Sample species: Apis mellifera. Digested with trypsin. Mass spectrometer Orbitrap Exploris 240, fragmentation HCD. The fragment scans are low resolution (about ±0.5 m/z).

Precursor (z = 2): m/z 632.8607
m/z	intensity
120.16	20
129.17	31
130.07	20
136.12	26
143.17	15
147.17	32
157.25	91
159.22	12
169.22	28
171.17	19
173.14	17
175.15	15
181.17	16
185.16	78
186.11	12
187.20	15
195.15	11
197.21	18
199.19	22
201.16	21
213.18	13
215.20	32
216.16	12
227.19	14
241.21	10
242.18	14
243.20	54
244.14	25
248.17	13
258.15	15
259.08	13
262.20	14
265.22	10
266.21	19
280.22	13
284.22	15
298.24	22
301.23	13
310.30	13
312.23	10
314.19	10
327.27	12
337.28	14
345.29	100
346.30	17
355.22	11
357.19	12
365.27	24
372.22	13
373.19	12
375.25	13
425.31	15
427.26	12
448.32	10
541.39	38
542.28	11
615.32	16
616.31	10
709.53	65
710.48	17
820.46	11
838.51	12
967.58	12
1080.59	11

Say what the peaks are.
- 147.17: y1
- 248.17: y2
- 345.29: y3
- 541.39: y5
- 709.53: y7
- 355.22: y7²⁺
- 838.51: y8
- 967.58: y9
- 1080.59: y10
- 185.16: b2
- 298.24: b3
- 427.26: b4
- 129.17: y1-H2O
- 327.27: y3-H2O
- 820.46: y8-H2O
- 280.22: b3-H2O
- 157.25: a2
- 542.28: y5 13C
- 710.48: y7 13C

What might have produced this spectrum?
- AIIEEPAPVPTK (99%)